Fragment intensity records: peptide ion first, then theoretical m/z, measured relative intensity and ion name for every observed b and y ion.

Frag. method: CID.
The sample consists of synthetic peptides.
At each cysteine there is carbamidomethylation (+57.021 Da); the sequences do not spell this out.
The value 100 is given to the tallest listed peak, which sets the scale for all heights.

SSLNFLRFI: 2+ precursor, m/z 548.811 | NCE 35
175.071 <2.73> <b2>
274.681 <0.32> <y4(2+)>
279.170 <62.79> <y2>
288.155 <5.36> <b3>
348.216 <1.34> <y5(2+)>
402.198 <15.67> <b4>
405.237 <3.07> <y6(2+)>
409.730 <10.64> <b7(2+)>
435.271 <84.42> <y3>
461.779 <46.97> <y7(2+)>
483.264 <13.54> <b8(2+)>
505.295 <6.41> <y8(2+)>
549.267 <0.10> <b5>
662.351 <16.31> <b6>
695.424 <39.31> <y5>
809.467 <47.41> <y6>
818.452 <100.00> <b7>
922.551 <9.95> <y7>
965.520 <17.88> <b8>
1009.583 <0.17> <y8>

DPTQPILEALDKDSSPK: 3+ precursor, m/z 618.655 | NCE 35
213.087 <1.95> <b2>
244.166 <1.06> <y2>
267.132 <0.12> <y5(2+)>
314.135 <2.26> <b3>
331.179 <1.65> <y6(2+)>
331.198 <1.65> <y3>
418.230 <4.25> <y4>
442.193 <5.68> <b4>
445.235 <0.92> <y8(2+)>
480.753 <3.29> <y9(2+)>
533.257 <1.79> <y5>
539.246 <0.56> <b5>
545.275 <1.77> <y10(2+)>
601.817 <4.46> <y11(2+)>
652.330 <0.61> <b6>
658.359 <1.84> <y12(2+)>
661.352 <2.14> <y6>
661.354 <2.14> <b12(2+)>
706.885 <100.00> <y13(2+)>
762.383 <7.55> <b14(2+)>
765.414 <1.20> <b7>
770.914 <14.83> <y14(2+)>
776.378 <1.26> <y7>
805.899 <1.97> <b15(2+)>
854.425 <0.52> <b16(2+)>
869.965 <1.46> <y16(2+)>
889.463 <0.33> <y8>
894.457 <0.71> <b8>
960.500 <0.73> <y9>
965.494 <0.48> <b9>
1078.578 <0.16> <b10>
1089.542 <0.57> <y10>
1193.605 <0.31> <b11>
1202.626 <0.18> <y11>
1412.763 <0.21> <y13>

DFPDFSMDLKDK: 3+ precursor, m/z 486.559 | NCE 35
147.113 <0.64> <y1>
252.163 <0.85> <y4(2+)>
262.140 <0.51> <y2>
263.103 <13.17> <b2>
360.155 <1.04> <b3>
375.197 <0.66> <y6(2+)>
390.235 <1.16> <y3>
418.713 <1.31> <y7(2+)>
475.182 <2.20> <b4>
492.247 <0.75> <y8(2+)>
503.319 <0.39> <y4>
549.760 <4.20> <y9(2+)>
598.287 <100.00> <y10(2+)>
598.768 <53.17> <b10(2+)>
618.346 <3.46> <y5>
622.251 <3.09> <b5>
656.282 <0.97> <b11(2+)>
671.821 <1.56> <y11(2+)>
749.386 <0.66> <y6>
836.418 <0.43> <y7>
840.323 <0.09> <b7>
955.350 <0.20> <b8>
1068.434 <0.07> <b9>
1196.529 <0.09> <b10>

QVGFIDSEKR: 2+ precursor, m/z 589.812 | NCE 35
175.119 <22.68> <y1>
228.134 <18.46> <b2>
285.156 <4.81> <b3>
303.214 <70.51> <y2>
374.203 <6.20> <y6(2+)>
432.224 <8.84> <b4>
432.257 <8.84> <y3>
447.738 <4.77> <y7(2+)>
476.248 <26.39> <y8(2+)>
502.756 <4.34> <b9(2+)>
519.289 <45.51> <y4>
525.783 <12.93> <y9(2+)>
545.308 <17.21> <b5>
634.315 <46.92> <y5>
660.335 <12.13> <b6>
747.367 <53.12> <b7>
747.400 <53.12> <y6>
876.410 <33.89> <b8>
894.468 <5.65> <y7>
951.489 <100.00> <y8>
1004.505 <16.93> <b9>
1050.558 <1.95> <y9>

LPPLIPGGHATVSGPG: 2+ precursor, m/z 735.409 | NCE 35
211.144 <1.04> <b2>
230.114 <0.71> <y3>
308.197 <4.66> <b3>
317.146 <2.38> <y4>
416.214 <1.36> <y5>
420.204 <0.46> <y10(2+)>
421.281 <14.03> <b4>
441.763 <0.12> <b9(2+)>
468.730 <0.19> <y11(2+)>
477.282 <0.06> <b10(2+)>
517.262 <0.65> <y6>
525.272 <0.29> <y12(2+)>
527.806 <0.25> <b11(2+)>
534.365 <53.81> <b5>
577.340 <0.80> <b12(2+)>
581.814 <0.06> <y13(2+)>
588.299 <0.78> <y7>
620.856 <2.44> <b13(2+)>
630.341 <7.63> <y14(2+)>
649.367 <2.11> <b14(2+)>
678.867 <29.39> <y15(2+)>
688.439 <1.23> <b7>
697.893 <2.62> <b15(2+)>
725.358 <0.21> <y8>
745.461 <0.31> <b8>
782.379 <0.86> <y9>
839.401 <1.49> <y10>
882.520 <1.32> <b9>
936.453 <100.00> <y11>
953.557 <1.98> <b10>
1049.537 <7.17> <y12>
1054.604 <2.84> <b11>
1153.673 <8.25> <b12>
1162.621 <1.11> <y13>
1240.705 <2.56> <b13>
1259.674 <18.57> <y14>
1297.726 <5.11> <b14>
1356.727 <0.04> <y15>

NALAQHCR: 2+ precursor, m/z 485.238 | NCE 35
175.119 <4.43> <y1>
186.087 <14.82> <b2>
299.171 <49.24> <b3>
300.637 <4.80> <y4(2+)>
318.167 <1.22> <b6(2+)>
335.150 <25.83> <y2>
336.156 <8.99> <y5(2+)>
370.208 <13.06> <b4>
392.698 <78.66> <y6(2+)>
398.182 <0.70> <b7(2+)>
428.216 <24.78> <y7(2+)>
472.209 <32.57> <y3>
498.267 <2.57> <b5>
600.267 <46.80> <y4>
635.326 <16.13> <b6>
671.304 <100.00> <y5>
784.388 <33.91> <y6>
795.357 <4.87> <b7>